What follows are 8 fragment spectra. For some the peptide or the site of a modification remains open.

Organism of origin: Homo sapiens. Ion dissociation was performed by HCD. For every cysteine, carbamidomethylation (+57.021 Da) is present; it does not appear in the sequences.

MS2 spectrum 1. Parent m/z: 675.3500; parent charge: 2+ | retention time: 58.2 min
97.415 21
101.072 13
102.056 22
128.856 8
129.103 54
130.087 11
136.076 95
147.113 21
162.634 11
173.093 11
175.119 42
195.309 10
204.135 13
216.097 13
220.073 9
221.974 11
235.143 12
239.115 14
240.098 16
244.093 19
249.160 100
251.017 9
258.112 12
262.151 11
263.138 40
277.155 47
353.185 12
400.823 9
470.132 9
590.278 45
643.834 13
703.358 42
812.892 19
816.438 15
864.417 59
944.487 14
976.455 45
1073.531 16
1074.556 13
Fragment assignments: 147.113 = y1 +K, 590.278 = y5, 703.358 = y6 +L, 816.438 = y7 +I, 944.487 = y8 +Q, 1073.531 = y9 +E, 277.155 = b2 +LY, 1074.556 = b9, 129.103 = y1-H2O, 130.087 = y1-NH3, 249.160 = a2, 216.097 = int EN-CO, 244.093 = int EN, 101.072 = imm(Q), 102.056 = imm(E), 136.076 = imm(Y)
Potential peptides:
1. LYEQILAENEK 90%
Order taken from the database: L1-Y2, A7-N9

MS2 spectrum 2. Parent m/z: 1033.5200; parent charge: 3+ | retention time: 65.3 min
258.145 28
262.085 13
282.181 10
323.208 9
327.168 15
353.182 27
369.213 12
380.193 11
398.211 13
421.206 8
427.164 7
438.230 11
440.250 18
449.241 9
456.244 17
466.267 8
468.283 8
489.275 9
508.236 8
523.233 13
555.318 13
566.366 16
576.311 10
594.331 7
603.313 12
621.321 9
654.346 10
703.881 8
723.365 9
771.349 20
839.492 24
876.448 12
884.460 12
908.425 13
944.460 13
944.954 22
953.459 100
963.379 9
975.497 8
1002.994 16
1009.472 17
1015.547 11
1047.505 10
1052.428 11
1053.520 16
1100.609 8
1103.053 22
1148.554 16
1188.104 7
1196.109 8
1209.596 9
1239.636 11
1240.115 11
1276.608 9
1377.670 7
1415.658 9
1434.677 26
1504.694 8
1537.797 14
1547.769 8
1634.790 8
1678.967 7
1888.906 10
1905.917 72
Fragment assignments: 398.211 = y3 +NHK, 771.349 = y6 +CNV, 1047.505 = y8 +YI, 1148.554 = y9 +T, 1276.608 = y10 +Q, 1377.670 = y11 +T, 1434.677 = y12 +G, 1547.769 = y13 +L, 1634.790 = y14 +S, 1905.917 = y17 +PSS, 953.459 = y17²⁺, 1002.994 = y18²⁺ +V, 1053.520 = y19²⁺ +T, 1103.053 = y20²⁺ +V, 1196.109 = y22²⁺ +SV, 1239.636 = y23²⁺ +S, 258.145 = b3 +SGL, 421.206 = b4 +Y, 508.236 = b5 +S, 621.321 = b6 +L, 1888.906 = y17-NH3, 944.460 = y17-H2O²⁺, 944.954 = y17-NH3²⁺, 603.313 = b6-H2O, 876.448 = b9-H2O
Potential peptides:
1. SGLYSLSSVVTVPSSSLGTQTYICNVNHK 99%
Order taken from the database: S1-L3, S8-V9, P13-S15, Y22-I23, C24-V26, N27-K29

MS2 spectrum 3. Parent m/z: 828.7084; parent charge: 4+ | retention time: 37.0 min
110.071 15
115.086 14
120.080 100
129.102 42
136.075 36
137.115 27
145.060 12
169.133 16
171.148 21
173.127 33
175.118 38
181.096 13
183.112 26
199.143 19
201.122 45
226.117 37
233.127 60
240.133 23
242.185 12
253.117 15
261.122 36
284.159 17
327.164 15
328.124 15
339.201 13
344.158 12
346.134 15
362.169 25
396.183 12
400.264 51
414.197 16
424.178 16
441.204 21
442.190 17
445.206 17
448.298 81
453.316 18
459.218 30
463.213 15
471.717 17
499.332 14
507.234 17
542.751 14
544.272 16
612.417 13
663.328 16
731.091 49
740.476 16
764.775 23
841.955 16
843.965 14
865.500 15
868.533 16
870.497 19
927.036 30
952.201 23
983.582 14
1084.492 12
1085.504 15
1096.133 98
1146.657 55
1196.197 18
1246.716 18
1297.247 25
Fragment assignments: 175.118 = y1 +R, 400.264 = y3 +PK, 499.332 = y4 +V, 612.417 = y5 +L, 740.476 = y6 +Q, 868.533 = y7 +Q, 870.497 = y14²⁺, 927.036 = y15²⁺ +I, 983.582 = y16²⁺ +I, 1096.133 = y18²⁺ +PQ, 731.091 = y18³⁺, 1146.657 = y19²⁺ +T, 764.775 = y19³⁺, 1196.197 = y20²⁺ +V, 1246.716 = y21²⁺ +T, 1297.247 = y22²⁺ +T, 201.122 = b2 +LS, 459.218 = b5 +GSN, 183.112 = b2-H2O, 240.133 = b3-H2O, 327.164 = b4-H2O, 441.204 = b5-H2O, 442.190 = b5-NH3, 173.127 = a2, 145.060 = int SG, 226.117 = int PQ, 233.127 = int PY-CO, 261.122 = int PY, 339.201 = int PQI, 344.158 = int PYT-H2O, 346.134 = int SGSN, 362.169 = int PYT, 463.213 = int PYTT, 663.328 = int PYTTVT, 136.075 = imm(Y)
Potential peptides:
1. LSGSNPYTTVTPQIINSKWEKVQQLVPKR 99%
Species: Homo sapiens
Order taken from the database: L1-S2, G3-N5, P6-Y7, P12-Q13, N16-V22, P27-K28

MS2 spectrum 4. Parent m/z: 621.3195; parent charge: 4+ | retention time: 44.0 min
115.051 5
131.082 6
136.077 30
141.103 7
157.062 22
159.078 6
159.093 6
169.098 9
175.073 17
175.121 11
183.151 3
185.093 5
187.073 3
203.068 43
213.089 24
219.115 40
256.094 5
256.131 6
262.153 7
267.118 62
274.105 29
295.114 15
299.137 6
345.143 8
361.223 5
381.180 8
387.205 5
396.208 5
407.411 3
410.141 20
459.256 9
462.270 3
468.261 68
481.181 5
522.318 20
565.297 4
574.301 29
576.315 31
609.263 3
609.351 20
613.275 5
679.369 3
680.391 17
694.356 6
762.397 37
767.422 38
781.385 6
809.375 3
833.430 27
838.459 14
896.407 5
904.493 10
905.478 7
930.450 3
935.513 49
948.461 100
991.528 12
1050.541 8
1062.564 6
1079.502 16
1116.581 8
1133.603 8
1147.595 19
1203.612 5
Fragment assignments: 175.121 = y1 +R, 522.318 = y4 +PLH, 609.351 = y5 +S, 680.391 = y6 +A, 767.422 = y7 +S, 838.459 = y8 +A, 935.513 = y9 +P, 468.261 = y9²⁺, 1050.541 = y10 +D, 1147.595 = y11 +P, 574.301 = y11²⁺, 679.369 = y13²⁺ +PL, 203.068 = b2 +SD, 274.105 = b3 +A, 345.143 = b4 +A, 459.256 = y9-H2O²⁺, 565.297 = y11-H2O²⁺, 256.094 = b3-H2O, 175.073 = a2, 131.082 = int AS-CO, 141.103 = int PA-CO, 159.078 = int AS, 169.098 = int PA, 185.093 = int SP, 187.073 = int DA, 213.089 = int PD, 256.131 = int ASP, 381.180 = int PDPA
Potential peptides:
1. SDAASPALHSTSPLPDPASASPLHR 99%
Species: Homo sapiens
Order taken from the database: S1-D2, S5-S12, P13-L14, P22-H24

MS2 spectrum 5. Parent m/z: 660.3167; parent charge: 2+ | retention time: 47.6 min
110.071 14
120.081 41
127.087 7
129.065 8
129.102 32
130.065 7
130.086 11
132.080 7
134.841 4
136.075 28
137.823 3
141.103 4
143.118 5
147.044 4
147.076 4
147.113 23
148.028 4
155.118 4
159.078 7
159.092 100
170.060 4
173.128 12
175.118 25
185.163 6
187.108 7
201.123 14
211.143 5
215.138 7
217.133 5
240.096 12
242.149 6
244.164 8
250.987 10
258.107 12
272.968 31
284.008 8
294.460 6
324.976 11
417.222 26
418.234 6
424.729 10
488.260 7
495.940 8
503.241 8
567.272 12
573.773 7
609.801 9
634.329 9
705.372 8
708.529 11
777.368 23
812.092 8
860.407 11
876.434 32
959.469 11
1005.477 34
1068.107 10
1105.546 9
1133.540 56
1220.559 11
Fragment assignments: 147.113 = y1 +K, 129.102 = y1-H2O, 130.086 = y1-NH3, 159.078 = a2
Potential peptides:
1. GEQETDSRNRK 60%
2. another sequence or form 40%

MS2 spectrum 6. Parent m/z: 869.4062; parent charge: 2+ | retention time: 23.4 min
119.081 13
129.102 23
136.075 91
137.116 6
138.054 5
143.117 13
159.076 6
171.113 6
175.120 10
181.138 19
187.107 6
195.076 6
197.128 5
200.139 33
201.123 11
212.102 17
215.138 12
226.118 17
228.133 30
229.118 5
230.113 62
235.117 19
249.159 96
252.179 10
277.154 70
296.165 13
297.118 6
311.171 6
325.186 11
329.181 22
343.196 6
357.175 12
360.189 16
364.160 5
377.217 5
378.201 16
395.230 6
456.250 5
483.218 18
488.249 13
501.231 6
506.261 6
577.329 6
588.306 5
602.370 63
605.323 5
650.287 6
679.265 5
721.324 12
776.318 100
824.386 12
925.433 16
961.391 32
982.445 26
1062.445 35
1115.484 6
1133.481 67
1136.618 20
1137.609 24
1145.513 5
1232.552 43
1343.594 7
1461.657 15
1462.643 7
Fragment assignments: 679.265 = y6, 776.318 = y7 +P, 961.391 = y9 +GQ, 1062.445 = y10 +T, 1133.481 = y11 +A, 1232.552 = y12 +V, 1461.657 = y14 +TQ, 277.154 = b2 +YL, 378.201 = b3 +T, 506.261 = b4 +Q, 605.323 = b5 +V, 360.189 = b3-H2O, 488.249 = b4-H2O, 588.306 = b5-NH3, 249.159 = a2, 577.329 = a5, 143.117 = int VA-CO, 159.076 = int TG, 171.113 = int VA, 197.128 = int LT-H2O, 200.139 = int QV-CO, 212.102 = int TQ-H2O, 215.138 = int LT, 226.118 = int QP, 228.133 = int QV, 230.113 = int TQ, 235.117 = int PH, 311.171 = int TQV-H2O, 325.186 = int LTQ-H2O, 329.181 = int TQV, 343.196 = int LTQ, 364.160 = int PHE, 136.075 = imm(Y)
Potential peptides:
1. YLTQVATGQPHEGSSY 99%
Species: Homo sapiens
Order taken from the database: Y1-L2, G8-Q9, H11-Y16

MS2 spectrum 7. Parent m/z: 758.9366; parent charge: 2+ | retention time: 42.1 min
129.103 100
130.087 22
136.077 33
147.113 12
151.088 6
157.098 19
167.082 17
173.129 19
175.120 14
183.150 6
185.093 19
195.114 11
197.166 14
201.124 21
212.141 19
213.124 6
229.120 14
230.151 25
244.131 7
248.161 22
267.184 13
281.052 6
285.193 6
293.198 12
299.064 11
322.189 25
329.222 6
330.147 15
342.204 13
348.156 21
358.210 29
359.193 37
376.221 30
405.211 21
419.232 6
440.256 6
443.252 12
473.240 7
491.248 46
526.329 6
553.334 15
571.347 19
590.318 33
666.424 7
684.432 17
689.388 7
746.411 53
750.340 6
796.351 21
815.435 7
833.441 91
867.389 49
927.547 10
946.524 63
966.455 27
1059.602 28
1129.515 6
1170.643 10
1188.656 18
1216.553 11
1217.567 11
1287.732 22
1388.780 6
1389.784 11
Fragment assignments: 147.113 = y1 +K, 248.161 = y2 +T, 376.221 = y3 +Q, 491.248 = y4 +D, 590.318 = y5 +V, 689.388 = y6 +V, 746.411 = y7 +G, 833.441 = y8 +S, 946.524 = y9 +L, 1059.602 = y10 +L, 1188.656 = y11 +E, 1287.732 = y12 +V, 1388.780 = y13 +T, 230.151 = b2 +KT, 329.222 = b3 +V, 571.347 = b5 +EL, 684.432 = b6 +L, 927.547 = b9 +SGV, 129.103 = y1-H2O, 130.087 = y1-NH3, 358.210 = y3-H2O, 359.193 = y3-NH3, 473.240 = y4-H2O, 815.435 = y8-H2O, 1170.643 = y11-H2O, 212.141 = b2-H2O, 213.124 = b2-NH3, 440.256 = b4-H2O, 553.334 = b5-H2O, 666.424 = b6-H2O, 157.098 = int GV, 173.129 = int TV-CO, 201.124 = int TV, 229.120 = int VE, 244.131 = int SGV, 342.204 = int VEL, 443.252 = int TVEL
Potential peptides:
1. KTVELLSGVVDQTK 99%
Species: Homo sapiens
Order taken from the database: none

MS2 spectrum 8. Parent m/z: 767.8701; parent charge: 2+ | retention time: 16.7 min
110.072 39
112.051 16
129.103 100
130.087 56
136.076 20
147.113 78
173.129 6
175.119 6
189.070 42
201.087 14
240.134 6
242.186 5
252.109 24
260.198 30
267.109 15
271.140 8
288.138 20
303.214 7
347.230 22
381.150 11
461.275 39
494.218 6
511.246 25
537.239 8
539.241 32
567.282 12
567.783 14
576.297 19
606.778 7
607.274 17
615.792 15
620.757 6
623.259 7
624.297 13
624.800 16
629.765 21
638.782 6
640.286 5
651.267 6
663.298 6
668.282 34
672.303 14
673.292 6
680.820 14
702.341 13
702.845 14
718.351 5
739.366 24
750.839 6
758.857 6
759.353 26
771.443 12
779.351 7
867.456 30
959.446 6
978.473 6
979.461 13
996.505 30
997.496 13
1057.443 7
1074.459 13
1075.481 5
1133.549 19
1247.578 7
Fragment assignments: 147.113 = y1 +K, 260.198 = y2 +L, 347.230 = y3 +S, 461.275 = y4 +N, 576.297 = y5 +D, 739.366 = y6 +Y, 867.456 = y7 +K, 996.505 = y8 +E, 1133.549 = y9 +H, 567.282 = y9²⁺, 1247.578 = y10 +N, 624.297 = y10²⁺, 702.341 = y12²⁺ +GV, 189.070 = b2 +MG, 288.138 = b3 +V, 539.241 = b5 +NH, 668.282 = b6 +E, 959.446 = b8 +KY, 1074.459 = b9 +D, 129.103 = y1-H2O, 130.087 = y1-NH3, 242.186 = y2-H2O, 978.473 = y8-H2O, 979.461 = y8-NH3, 615.792 = y10-NH3²⁺, 651.267 = b6-NH3, 779.351 = b7-NH3, 1057.443 = b9-NH3, 629.765 = b11-NH3²⁺, 511.246 = a5, 640.286 = a6, 758.857 = precursor-H2O²⁺, 759.353 = precursor-NH3²⁺, 252.109 = int NH, 267.109 = int HE, 271.140 = int GVN, 381.150 = int NHE, 110.072 = imm(H), 136.076 = imm(Y), 567.783 = y9²⁺ M+1, 624.800 = y10²⁺ M+1, 702.845 = y12²⁺ M+1
Potential peptides:
1. MGVNHEKYDNSLK 99%
Species: Homo sapiens
Order taken from the database: none